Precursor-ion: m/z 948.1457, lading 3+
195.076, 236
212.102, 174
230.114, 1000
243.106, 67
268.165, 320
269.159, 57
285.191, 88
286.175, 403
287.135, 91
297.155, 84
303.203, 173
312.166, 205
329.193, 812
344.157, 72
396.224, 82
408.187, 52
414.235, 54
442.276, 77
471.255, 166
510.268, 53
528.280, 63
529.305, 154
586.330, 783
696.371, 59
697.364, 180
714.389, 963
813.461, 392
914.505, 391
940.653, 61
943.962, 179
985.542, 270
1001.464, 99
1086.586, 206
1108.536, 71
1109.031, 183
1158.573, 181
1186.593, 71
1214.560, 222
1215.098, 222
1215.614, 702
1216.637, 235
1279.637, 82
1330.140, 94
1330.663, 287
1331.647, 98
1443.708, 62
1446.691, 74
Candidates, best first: {"AITQGGVTLDGERVDDETATVQGSLPGR": "99%"}
Elemental formula: C117H196N36O46; Theoretical neutral mass: 2841.4104 Da; Precursor mass error: +1.7 ppm; Intensity explained: 82%; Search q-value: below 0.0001
Fragment matches:
212.10	TQ-H2O internal
230.11	TQ internal
268.17	b3-H2O+
286.18	b3+
287.14	TQG internal
312.17	y3-NH3+
329.19	y3+
344.16	TQGG internal
396.22	b4-H2O+
414.24	b4+
442.28	y4+
471.26	b5+
510.27	b6-H2O+
528.28	b6+
529.31	y5+
586.33	y6+
696.37	y7-H2O+
697.36	y7-NH3+
714.39	y7+
813.46	y8+
914.51	y9+
943.96	y18++
985.54	y10+
1001.46	y19++
1086.59	y11+
1108.54	y21++
1109.03	y21++ 13C
1186.59	y23++
1215.10	y24++
1215.61	y12+
1330.66	y13+

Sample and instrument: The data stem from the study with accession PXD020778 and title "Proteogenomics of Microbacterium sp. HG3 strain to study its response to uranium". Derived from Microbacterium sp. Sample conditions: strain: HG3. Protease: trypsin. The instrument used was Q Exactive HF.